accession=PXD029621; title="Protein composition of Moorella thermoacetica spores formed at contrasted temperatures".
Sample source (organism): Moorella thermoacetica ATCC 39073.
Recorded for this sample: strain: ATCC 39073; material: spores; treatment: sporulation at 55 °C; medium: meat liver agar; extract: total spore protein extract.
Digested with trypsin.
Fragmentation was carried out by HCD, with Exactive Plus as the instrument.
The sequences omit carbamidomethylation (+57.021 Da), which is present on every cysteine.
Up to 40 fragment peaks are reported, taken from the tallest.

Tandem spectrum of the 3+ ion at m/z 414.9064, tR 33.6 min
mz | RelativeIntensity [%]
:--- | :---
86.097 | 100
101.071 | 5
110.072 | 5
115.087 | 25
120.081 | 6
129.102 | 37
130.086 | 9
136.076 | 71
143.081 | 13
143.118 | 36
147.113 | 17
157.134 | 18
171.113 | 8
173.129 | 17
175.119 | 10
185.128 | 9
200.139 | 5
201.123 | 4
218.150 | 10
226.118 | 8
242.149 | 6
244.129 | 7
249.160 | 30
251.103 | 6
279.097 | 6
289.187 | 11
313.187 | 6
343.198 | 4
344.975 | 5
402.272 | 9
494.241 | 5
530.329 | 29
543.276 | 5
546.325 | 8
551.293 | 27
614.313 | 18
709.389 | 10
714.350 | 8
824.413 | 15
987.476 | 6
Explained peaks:
147.11  y1 +K
218.15  y2 +A
289.19  y3 +A
402.27  y4 +L
530.33  y6 +GA
171.11  b2 +GI
543.28  b5 +DKE
614.31  b6 +A
129.10  y1-H2O
130.09  y1-NH3
200.14  y2-H2O
201.12  y2-NH3
824.41  b9-NH3
143.12  a2
115.09  AA-CO internal
143.08  AA internal
157.13  AL-CO internal
185.13  AL internal
242.15  GAL internal
244.13  DK internal
313.19  GALA internal
86.10  Imm-L/I
Hits:
1. GIDKEAVGALAAK - very strong
Molecular formula: C54H95N15O18 | Mass error: -0.5 ppm | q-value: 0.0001 | Precursor neutral mass: 1241.697 Da